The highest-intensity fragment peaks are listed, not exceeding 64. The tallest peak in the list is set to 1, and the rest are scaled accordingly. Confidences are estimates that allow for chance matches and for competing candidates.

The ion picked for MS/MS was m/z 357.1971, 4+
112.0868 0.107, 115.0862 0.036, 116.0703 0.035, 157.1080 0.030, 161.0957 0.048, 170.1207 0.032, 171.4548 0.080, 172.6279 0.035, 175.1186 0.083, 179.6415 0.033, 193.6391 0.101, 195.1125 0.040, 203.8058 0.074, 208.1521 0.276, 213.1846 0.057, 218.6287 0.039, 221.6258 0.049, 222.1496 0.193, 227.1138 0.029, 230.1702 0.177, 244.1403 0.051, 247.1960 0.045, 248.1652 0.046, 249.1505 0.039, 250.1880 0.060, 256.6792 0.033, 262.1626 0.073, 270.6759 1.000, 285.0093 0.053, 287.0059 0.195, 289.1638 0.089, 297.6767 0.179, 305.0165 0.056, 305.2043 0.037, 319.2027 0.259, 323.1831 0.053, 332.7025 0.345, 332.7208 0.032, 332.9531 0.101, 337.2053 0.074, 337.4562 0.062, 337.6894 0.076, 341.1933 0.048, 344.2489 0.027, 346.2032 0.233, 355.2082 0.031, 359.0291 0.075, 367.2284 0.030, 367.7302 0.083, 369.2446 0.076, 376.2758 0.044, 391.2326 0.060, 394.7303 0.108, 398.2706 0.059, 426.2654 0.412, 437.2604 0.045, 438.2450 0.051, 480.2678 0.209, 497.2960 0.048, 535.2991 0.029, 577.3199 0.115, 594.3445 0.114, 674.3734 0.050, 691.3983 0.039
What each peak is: 112.0868 = R-NH3 immonium, 157.1080 = y1-H2O, 175.1186 = y1, 193.6391 = b1 2+, 195.1125 = PP internal, 222.1496 = b2 2+, 230.1702 = tag ion, 244.1403 = y2-H3PO4, 249.1505 = y4-H3PO4 2+, 262.1626 = b3-NH3 2+, 270.6759 = b3 2+, 297.6767 = y5-H3PO4 2+, 319.2027 = b4 2+, 332.7025 = p-H3PO4 4+, 332.9531 = p-H3PO4 4+ iso1, 346.2032 = y6-H3PO4 2+, 367.7302 = b5 2+, 394.7303 = y7-H3PO4 2+, 426.2654 = b2-NH3, 497.2960 = y4-H3PO4, 594.3445 = y5-H3PO4, 691.3983 = y6-H3PO4
Peptide: [+229.1629]-RGPPPPPRS[+79.9663]R
P(correct): 99%
Formula: C56[13C]4H102N20[15N]O17P | Monoisotopic mass: 1424.7605 Da | Error: -0.8 ppm | Matched intensity: 59% | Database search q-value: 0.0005 | Protein match: RNA-binding motif protein, X chromosome (RBMX, P38159) | Protein positions: 94-103

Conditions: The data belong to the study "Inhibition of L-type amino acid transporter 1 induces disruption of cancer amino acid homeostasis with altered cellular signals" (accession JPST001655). The biological source of the sample is Homo sapiens. Sample details: material: biliary tract cancer cells; strain: KKU-213; time: 30 min; extract: Fe(III)-IMAC phosphopeptide enrichment. Proteolysis was carried out with trypsin. Instrument = Q Exactive.